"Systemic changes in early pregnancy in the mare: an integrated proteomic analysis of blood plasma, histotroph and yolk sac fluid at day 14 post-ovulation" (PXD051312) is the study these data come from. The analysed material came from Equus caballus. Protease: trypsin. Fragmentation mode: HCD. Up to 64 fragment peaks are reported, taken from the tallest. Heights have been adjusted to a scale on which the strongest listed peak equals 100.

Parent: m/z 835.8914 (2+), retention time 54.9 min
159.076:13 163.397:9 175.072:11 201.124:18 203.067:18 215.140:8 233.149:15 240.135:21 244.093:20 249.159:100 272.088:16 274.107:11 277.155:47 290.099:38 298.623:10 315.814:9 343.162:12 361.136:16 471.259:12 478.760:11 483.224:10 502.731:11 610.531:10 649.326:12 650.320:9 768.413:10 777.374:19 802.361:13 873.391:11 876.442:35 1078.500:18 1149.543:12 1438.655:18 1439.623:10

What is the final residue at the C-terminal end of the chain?
Threonine, symbol T.

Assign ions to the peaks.
249.159: a2, 277.155: b2, 290.099: SSD internal, 876.442: b7, 244.093: DQ internal, 777.374: b6, 203.067: SD internal, 1078.500: b9, 1438.655: b13, 361.136: SDAS internal, 272.088: SSD-H2O internal, 233.149: y2, 159.076: AS internal, 343.162: DQV internal, 1149.543: b10, 471.259: KDQV internal, 649.326: b5, 175.072: SS internal, 215.140: y2-H2O

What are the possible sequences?
LYEKDQVSDASSDLT
Confidence: confident
Lower-ranked matches: -

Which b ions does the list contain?
b2, b5, b6, b7, b9, b10 and b13.